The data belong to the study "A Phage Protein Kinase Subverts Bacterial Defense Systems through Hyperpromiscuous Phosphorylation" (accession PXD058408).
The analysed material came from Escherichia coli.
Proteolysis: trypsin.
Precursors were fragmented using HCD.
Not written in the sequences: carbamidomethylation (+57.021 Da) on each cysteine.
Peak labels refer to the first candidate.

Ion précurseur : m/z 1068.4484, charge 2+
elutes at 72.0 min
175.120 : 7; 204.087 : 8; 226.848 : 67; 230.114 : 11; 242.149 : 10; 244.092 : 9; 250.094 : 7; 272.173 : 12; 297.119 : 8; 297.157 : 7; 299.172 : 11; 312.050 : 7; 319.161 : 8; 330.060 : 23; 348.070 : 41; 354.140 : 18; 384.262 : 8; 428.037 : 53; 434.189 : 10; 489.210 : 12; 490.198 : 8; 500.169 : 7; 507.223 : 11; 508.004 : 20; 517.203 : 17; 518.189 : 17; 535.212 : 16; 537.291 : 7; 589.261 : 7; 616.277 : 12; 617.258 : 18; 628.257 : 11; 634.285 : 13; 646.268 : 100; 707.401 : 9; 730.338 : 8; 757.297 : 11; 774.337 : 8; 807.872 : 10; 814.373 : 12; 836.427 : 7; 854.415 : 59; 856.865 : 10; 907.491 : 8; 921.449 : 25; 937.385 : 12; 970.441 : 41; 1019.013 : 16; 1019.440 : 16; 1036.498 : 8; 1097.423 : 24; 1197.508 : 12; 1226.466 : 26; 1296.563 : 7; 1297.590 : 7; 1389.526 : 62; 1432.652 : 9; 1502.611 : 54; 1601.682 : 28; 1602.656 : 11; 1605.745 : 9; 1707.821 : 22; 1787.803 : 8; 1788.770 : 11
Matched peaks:
319.161  y3
434.189  y4
646.268  y6
937.385  y8
1097.423  y9
1226.466  y10
1389.526  y11
1502.611  y12
1601.682  y13
244.092  b2
535.212  b5
634.285  b6
628.257  y6-H2O
757.297  y7-NH3
297.119  b3-H2O
354.140  b4-H2O
517.203  b5-H2O
518.189  b5-NH3
616.277  b6-H2O
617.258  b6-NH3
730.338  b7-NH3
507.223  a5
Likeliest peptide: ENAGYVIYECYQPDDGDK (confidence 99%)
Elemental formula: C92H130N22O35S
Calculated mass: 2134.8790 Da
Precursor mass error: +1.5 ppm
Explained intensity: 43%
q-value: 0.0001
From protein: Ribosomal RNA large subunit methyltransferase M (rlmM, P0ADR7)
Location: 37-54
Taxon: Escherichia coli